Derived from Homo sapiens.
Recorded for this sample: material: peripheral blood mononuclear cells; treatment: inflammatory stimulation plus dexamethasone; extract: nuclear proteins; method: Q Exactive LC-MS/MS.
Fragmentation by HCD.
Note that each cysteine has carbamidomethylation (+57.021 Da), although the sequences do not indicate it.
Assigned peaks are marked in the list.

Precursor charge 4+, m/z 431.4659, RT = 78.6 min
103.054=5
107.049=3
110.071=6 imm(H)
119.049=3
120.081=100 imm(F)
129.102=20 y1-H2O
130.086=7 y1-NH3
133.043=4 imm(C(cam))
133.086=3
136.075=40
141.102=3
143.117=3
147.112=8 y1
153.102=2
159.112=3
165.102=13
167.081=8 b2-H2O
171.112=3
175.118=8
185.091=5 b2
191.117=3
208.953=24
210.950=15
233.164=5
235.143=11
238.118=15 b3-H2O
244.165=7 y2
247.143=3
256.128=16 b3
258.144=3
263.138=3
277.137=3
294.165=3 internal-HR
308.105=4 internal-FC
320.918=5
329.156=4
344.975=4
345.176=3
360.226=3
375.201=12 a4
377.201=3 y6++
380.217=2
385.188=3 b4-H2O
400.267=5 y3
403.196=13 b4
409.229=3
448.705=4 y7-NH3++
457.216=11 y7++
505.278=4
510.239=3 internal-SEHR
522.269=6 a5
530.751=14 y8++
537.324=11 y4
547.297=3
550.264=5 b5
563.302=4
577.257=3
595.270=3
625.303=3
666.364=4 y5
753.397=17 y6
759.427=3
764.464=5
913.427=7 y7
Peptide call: PSAFFLFCSEHRPK
Assignment confidence: 99%
Modified residues: only the fixed ones
Chemical formula: C80H115N21O20S
Precursor error: -0.2 ppm
Cleavages seen: 12 of 13
Protein's organism: Homo sapiens
Order not shown by the fragments: P1-S2